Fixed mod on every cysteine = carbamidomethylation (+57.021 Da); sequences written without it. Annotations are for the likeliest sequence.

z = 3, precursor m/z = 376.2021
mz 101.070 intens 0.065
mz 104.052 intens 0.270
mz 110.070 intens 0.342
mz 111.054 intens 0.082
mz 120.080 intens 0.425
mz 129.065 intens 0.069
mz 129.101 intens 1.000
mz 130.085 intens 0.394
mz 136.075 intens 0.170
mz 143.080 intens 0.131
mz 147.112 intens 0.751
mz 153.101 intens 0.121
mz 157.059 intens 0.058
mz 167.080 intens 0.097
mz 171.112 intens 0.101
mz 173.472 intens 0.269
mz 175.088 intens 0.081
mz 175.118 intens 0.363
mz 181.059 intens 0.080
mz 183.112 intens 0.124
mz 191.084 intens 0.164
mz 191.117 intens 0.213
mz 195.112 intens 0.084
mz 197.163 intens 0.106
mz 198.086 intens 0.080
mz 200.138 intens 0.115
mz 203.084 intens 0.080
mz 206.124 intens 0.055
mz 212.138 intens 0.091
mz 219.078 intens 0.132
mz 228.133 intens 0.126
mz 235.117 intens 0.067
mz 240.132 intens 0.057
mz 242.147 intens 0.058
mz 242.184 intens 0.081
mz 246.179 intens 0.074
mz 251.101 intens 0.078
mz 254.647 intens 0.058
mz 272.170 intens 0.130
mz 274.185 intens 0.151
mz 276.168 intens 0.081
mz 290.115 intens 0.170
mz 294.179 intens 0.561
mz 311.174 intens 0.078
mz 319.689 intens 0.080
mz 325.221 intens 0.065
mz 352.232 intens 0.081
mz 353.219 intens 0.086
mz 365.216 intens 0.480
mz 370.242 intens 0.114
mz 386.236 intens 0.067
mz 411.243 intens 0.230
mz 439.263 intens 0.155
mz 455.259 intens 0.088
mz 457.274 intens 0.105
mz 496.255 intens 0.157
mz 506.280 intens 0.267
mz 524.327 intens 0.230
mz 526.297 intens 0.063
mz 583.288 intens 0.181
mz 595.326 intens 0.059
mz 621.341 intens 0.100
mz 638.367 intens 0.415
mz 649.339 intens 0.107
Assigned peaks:
y1 +K: 147.11
y2 +F: 294.18
y3 +A: 365.22
y3++: 183.11
y4 +M: 496.26
y5 +S: 583.29
b2 +KI: 242.18
b3 +Q: 370.24
b4 +S: 457.27
y1-H2O: 129.10
y1-NH3: 130.09
y2-H2O: 276.17
b3-H2O: 352.23
b3-NH3: 353.22
b4-H2O: 439.26
b5-H2O: 526.30
internal-SMA: 290.12
imm. Q: 101.07
imm. M: 104.05
imm. F: 120.08
Rank 1: KIQSSSMAFK - 0.98
Molecular formula: C49H83N13O15S
Share of listed intensity explained: 49%
Bond coverage: 8 of 9
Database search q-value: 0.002
Observed mass: 1125.584 Da
Residues whose order the peaks leave open: K1-I2

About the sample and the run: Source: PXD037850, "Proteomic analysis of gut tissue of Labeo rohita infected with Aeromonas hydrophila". The sample was sourced from Labeo rohita. Sample conditions: material: intestine tissue; treatment: vehicle (PBS injection); time: 48 hours post infection. Proteolysis was carried out with trypsin. MS instrument: Orbitrap Fusion | fragmentation: HCD.